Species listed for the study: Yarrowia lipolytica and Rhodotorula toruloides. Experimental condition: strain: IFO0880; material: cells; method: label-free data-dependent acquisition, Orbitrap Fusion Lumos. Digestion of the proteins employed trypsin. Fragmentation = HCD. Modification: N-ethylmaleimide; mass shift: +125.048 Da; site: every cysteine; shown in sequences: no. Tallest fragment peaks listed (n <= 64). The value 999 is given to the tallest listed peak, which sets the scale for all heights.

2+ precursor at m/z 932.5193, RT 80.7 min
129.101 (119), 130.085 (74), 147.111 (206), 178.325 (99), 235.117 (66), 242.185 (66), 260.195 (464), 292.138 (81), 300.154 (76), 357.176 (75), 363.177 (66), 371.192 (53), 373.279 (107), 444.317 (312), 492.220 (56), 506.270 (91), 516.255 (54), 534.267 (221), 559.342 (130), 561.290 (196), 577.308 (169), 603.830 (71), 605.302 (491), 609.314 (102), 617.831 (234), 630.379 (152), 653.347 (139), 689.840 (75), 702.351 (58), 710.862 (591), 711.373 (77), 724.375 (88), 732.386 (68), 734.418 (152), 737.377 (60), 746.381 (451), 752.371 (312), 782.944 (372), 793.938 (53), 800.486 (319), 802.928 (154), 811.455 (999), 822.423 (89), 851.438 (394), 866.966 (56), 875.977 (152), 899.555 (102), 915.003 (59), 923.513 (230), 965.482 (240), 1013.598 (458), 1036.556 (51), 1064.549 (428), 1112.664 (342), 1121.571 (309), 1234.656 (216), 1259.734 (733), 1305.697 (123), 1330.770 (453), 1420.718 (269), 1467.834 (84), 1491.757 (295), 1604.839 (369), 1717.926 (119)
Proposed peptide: LEGPHAFVNVGLADAILK
Confidence: high
Chemical formula: C86H138N22O24; Calculated monoisotopic mass: 1863.0254 Da; Mass error: -0.7 ppm; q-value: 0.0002; Residues whose order the peaks leave open: none
Fragment annotation: y1 = 147.111; y2 = 260.195; y3 = 373.279; y4 = 444.317; y5 = 559.342; y6 = 630.379; y8 = 800.486; y9 = 899.555; y10 = 1013.598; y11 = 1112.664; y12 = 1259.734; y13 = 1330.770; y14 = 1467.834; y14++ = 734.418; y15++ = 782.944; y16++ = 811.455; y17++ = 875.977; b3 = 300.154; b5 = 534.267; b6 = 605.302; b7 = 752.371; b8 = 851.438; b9 = 965.482; b10 = 1064.549; b11 = 1121.571; b11++ = 561.290; b12 = 1234.656; b12++ = 617.831; b13 = 1305.697; b13++ = 653.347; b14 = 1420.718; b14++ = 710.862; b15 = 1491.757; b15++ = 746.381; b16 = 1604.839; b16++ = 802.928; b17 = 1717.926; y1-H2O = 129.101; y1-NH3 = 130.085; y2-H2O = 242.185; y17-H2O++ = 866.966; b5-H2O = 516.255; b12-NH3++ = 609.314; b14-NH3++ = 702.351; b15-H2O++ = 737.377; a5 = 506.270; a6 = 577.308; a7 = 724.375; a10 = 1036.556; p-H2O++ = 923.513; internal PH = 235.117; internal GPH = 292.138; internal GLAD = 357.176; internal GPHA = 363.177; internal LADA = 371.192